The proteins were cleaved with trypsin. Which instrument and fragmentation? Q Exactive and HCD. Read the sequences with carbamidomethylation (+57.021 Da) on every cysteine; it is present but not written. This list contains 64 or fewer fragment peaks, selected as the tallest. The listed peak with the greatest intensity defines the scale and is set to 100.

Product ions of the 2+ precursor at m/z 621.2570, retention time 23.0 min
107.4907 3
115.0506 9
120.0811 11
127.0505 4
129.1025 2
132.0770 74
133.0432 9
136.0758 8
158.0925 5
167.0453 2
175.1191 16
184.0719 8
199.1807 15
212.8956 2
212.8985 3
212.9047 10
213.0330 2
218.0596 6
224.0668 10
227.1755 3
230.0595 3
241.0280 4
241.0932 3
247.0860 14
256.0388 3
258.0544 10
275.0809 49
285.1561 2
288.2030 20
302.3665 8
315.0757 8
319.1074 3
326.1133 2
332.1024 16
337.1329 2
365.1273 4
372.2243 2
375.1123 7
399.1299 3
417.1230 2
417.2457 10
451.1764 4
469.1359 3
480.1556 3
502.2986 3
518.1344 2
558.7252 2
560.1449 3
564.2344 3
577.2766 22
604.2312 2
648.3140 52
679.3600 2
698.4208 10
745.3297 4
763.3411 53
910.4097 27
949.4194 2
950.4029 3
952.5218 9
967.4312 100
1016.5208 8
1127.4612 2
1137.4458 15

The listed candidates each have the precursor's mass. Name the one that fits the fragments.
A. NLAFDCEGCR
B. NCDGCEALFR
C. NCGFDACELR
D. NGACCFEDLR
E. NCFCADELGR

Option C, NCGFDACELR.

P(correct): 99%
Labelled peaks: y_8 (967.4312), y_6 (763.3411), y_5 (648.3140), b_2 (275.0809), y_7 (910.4097), y_4 (577.2766), y_2 (288.2030), b_3 (332.1024), y_1 (175.1191), a_2 (247.0860), F immonium (120.0811), b_2-17 (258.0544), y_3 (417.2457), C(cam) immonium (133.0432), b_3-17 (315.0757), int(CG) (218.0596), y_1-17 (158.0925), int(CGF) (365.1273), y_6-18 (745.3297), int(CGFD) (480.1556), y_8-17 (950.4029), y_9^2+ (564.2344), y_9 (1127.4612), y_8-18 (949.4194)